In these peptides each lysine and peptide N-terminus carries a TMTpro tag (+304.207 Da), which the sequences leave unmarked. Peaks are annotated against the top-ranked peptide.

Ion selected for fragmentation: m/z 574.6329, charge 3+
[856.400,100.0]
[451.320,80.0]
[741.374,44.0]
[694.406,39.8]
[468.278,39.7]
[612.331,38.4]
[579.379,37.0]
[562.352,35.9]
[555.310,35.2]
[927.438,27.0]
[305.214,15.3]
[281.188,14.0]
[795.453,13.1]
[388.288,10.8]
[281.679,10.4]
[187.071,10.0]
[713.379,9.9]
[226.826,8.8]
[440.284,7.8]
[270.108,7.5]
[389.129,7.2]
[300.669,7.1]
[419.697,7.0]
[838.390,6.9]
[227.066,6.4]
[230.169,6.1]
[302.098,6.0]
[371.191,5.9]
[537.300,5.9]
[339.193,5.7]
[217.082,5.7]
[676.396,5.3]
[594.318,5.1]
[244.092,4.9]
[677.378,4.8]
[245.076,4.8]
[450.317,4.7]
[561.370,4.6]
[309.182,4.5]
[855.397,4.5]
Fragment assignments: 451.320 is y1; 579.379 is y2; 694.406 is y3; 795.453 is y4; 468.278 is b1; 555.310 is b2; 612.331 is b3; 741.374 is b4; 856.400 is b5; 927.438 is b6; 561.370 is y2-H2O; 562.352 is y2-NH3; 281.679 is y2-NH3^2; 676.396 is y3-H2O; 677.378 is y3-NH3; 339.193 is y3-NH3^2; 537.300 is b2-H2O; 594.318 is b3-H2O; 838.390 is b5-H2O; 440.284 is a1; 713.379 is a4; 187.071 is int. GE; 217.082 is int. TD; 227.066 is int. ED-H2O; 244.092 is int. DQ; 245.076 is int. ED; 302.098 is int. GED; 389.129 is int. SGED; 305.214 is tag ion
Peptide call: YSGEDATDQK
ID confidence: 99%
Also possible: -
Molecular formula: C61[13C]14H118N14[15N]4O27 | Calculated mass: 1720.8765 Da | Cleavages seen: 9 of 9 | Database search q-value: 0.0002 | Residues the ladder does not order: none

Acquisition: The proteins had been digested by trypsin. Recorded on Orbitrap Fusion Lumos.